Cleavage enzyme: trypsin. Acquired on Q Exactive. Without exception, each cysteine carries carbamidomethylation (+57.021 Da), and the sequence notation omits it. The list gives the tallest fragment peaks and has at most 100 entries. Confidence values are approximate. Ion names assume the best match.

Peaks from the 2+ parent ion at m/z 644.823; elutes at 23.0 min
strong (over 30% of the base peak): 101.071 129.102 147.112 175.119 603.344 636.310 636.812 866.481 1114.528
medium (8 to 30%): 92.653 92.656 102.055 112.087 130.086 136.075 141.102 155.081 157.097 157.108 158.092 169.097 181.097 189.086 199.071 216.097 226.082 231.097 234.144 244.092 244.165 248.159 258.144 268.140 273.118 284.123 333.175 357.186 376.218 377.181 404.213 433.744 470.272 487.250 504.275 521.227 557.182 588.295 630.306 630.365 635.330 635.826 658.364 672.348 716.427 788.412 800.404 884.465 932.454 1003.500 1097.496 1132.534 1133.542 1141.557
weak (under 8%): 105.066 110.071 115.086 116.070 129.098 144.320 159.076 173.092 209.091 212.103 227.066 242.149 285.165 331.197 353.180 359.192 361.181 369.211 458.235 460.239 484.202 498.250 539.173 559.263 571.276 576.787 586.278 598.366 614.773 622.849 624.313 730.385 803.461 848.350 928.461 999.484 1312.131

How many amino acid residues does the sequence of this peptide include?
The peptide has 11 residues.

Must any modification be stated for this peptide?
No, nothing to report.

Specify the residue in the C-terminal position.
R, arginine.

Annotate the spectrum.
175.119 = y1; 361.181 = y3; 730.385 = y6; 932.454 = y8; 1132.534 = y10; 357.186 = b3; 559.263 = b5; 672.348 = b6; 800.404 = b7; 928.461 = b8; 1114.528 = b10; 157.108 = y1-H2O; 158.092 = y1-NH3; 273.118 = y2-NH3; 1097.496 = b10-NH3; 636.310 = precursor-NH3++; 101.071 = imm Q; 102.055 = imm E; 112.087 = imm R-NH3; 636.812 = precursor-NH3++ M+1; 1133.542 = y10 M+1

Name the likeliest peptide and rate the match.
RAEAMLQQADR
Probability correct: 0.99

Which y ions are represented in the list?
y1, y3, y6, y8 and y10.

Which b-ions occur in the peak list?
b3, b5, b6, b7, b8 and b10.

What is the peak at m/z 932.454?
That peak, m/z 932.454, is y8: the last 8 residues (AMLQQADR), charge 1+.